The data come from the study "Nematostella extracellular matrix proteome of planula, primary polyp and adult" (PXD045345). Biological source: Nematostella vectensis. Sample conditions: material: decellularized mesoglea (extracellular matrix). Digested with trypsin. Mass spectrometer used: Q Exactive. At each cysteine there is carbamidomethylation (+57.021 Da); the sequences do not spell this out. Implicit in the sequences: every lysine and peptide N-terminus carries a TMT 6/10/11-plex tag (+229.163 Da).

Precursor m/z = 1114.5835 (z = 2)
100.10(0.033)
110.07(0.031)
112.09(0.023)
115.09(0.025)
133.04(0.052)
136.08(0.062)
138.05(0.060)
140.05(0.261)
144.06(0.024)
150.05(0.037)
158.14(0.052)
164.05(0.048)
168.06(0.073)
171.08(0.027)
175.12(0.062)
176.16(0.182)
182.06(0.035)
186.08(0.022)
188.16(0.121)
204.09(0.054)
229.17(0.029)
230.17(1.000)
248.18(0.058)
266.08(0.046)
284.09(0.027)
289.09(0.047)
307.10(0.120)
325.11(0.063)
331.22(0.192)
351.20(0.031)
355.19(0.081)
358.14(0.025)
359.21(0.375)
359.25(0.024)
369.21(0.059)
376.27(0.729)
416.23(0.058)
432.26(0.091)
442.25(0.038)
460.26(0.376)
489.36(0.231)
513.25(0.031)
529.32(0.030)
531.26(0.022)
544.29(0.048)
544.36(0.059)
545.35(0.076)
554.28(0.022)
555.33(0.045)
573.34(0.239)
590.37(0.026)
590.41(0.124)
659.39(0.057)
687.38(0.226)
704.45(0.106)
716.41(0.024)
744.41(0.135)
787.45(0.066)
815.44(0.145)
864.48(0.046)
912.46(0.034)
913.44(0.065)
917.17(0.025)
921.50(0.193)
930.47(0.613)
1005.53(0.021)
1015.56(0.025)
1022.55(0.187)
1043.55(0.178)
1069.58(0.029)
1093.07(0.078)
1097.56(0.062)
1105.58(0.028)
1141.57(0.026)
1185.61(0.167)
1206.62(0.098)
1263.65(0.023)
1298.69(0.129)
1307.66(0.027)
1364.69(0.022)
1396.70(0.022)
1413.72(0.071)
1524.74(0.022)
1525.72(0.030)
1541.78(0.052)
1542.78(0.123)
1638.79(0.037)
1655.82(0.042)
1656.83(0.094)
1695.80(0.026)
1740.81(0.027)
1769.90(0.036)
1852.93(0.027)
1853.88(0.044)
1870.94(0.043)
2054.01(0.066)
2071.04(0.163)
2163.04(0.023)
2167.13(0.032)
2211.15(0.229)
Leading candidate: ETLNGADIYTGCNTLK (prob. 99%)
Modified residues: only the fixed ones; Formula: C90[13C]8H160N22[15N]2O32S; Matched intensity: 66%; Bond coverage: 15 of 15; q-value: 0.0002; Observed mass: 2227.152 Da
Marked peaks:
y1: 376.27
y2: 489.36
y3: 590.41
y4: 704.45
y5: 864.48
y6: 921.50
y7: 1022.55
y8: 1185.61
y9: 1298.69
y10: 1413.72
y12: 1541.78
y13: 1655.82
b1: 359.21
b2: 460.26
b3: 573.34
b4: 687.38
b5: 744.41
b6: 815.44
b7: 930.47
b8: 1043.55
b9: 1206.62
b10: 1307.66
b11: 1364.69
y1-NH3: 359.25
y7-NH3: 1005.53
y10-NH3: 1396.70
b2-H2O: 442.25
b3-H2O: 555.33
b7-H2O: 912.46
b7-NH3: 913.44
a1: 331.22
a2: 432.26
a3: 545.35
a4: 659.39
a5: 716.41
a6: 787.45
a8: 1015.56
precursor-H2O++: 1105.58
internal-NGAD: 358.14
imm C(cam): 133.04
imm Y: 136.08
cleaved tag: 230.17